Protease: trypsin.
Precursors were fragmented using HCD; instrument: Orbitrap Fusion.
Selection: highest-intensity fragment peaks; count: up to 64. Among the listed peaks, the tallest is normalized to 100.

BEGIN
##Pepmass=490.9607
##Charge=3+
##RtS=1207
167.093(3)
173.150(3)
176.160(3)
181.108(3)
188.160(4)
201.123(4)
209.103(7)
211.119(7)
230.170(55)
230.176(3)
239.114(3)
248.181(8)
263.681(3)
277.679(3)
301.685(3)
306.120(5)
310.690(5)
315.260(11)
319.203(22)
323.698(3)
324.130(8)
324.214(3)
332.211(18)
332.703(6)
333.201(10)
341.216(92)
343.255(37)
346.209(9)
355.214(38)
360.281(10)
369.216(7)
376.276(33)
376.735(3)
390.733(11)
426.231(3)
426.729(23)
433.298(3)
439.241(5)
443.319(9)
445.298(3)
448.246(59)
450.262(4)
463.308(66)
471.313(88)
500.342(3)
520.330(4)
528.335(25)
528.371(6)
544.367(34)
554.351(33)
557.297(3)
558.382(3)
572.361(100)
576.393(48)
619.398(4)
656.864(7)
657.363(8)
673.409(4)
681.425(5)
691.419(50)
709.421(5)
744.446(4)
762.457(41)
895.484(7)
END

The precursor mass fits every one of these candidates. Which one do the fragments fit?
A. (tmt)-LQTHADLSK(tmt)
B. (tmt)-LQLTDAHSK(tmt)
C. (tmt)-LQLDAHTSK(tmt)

(A)

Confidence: 99%
Ion assignments: 181.11 [HA-CO internal] | 201.12 [LS internal] | 209.10 [HA internal] | 211.12 [TH-CO internal] | 230.17 [cleaved tag] | 239.11 [TH internal] | 315.26 [a(1)] | 324.13 [HAD internal] | 343.26 [b(1)] | 355.21 [b(4)++] | 376.28 [y(1)] | 390.73 [b(5)++] | 439.24 [b(6)-H2O++] | 443.32 [a(2)] | 445.30 [y(2)-H2O] | 448.25 [b(6)++] | 450.26 [y(6)++] | 463.31 [y(2)] | 471.31 [b(2)] | 544.37 [a(3)] | 554.35 [b(3)-H2O] | 558.38 [y(3)-H2O] | 572.36 [b(3)] | 576.39 [y(3)] | 673.41 [y(4)-H2O] | 681.43 [a(4)] | 691.42 [y(4)] | 709.42 [b(4)] | 744.45 [y(5)-H2O] | 762.46 [y(5)] | 895.48 [b(6)]